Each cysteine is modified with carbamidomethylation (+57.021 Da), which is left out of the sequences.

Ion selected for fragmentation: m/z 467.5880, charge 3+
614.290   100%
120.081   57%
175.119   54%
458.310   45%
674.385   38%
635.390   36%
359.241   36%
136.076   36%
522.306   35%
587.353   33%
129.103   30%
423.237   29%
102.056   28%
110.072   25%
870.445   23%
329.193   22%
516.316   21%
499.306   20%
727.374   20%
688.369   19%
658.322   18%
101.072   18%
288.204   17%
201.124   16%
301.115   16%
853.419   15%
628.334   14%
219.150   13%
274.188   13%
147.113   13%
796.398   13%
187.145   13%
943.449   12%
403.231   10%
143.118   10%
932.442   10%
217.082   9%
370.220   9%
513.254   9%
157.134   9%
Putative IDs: {"RNVEDLSEVALR": "99%"}
Calculated monoisotopic mass: 1399.7419 Da
Precursor error: +0.2 ppm
Matched intensity: 46%
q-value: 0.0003
From protein: L-lactate dehydrogenase (lldD, A0AAW6NQL8)
Location: 37-48
Order taken from the database: R1-V3, E4-D5
Annotated peaks: y(1)+ at 175.119; y(2)+ at 288.204; y(3)+ at 359.241; y(4)+ at 458.310; y(5)+ at 587.353; y(6)+ at 674.385; b(3)+ at 370.220; b(5)+ at 614.290; b(6)+ at 727.374; b(8)+ at 943.449; b(7)-H2O+ at 796.398; b(9)-NH3++ at 513.254; LS internal at 201.124; SE internal at 217.082; E immonium at 102.056

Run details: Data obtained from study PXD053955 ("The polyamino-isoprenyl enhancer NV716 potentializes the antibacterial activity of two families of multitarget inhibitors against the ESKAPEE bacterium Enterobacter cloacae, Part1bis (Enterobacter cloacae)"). The sample analysed here came from Enterobacter cloacae. Recorded for this sample: strain: ATCC 23355; material: cell lysate; extract: streptavidin enrichment of click-labelled proteins. Proteolytic enzyme: trypsin. The experiment used Q Exactive Plus as its mass spectrometer. Charge deconvolution was applied to those fragments whose charge was readable.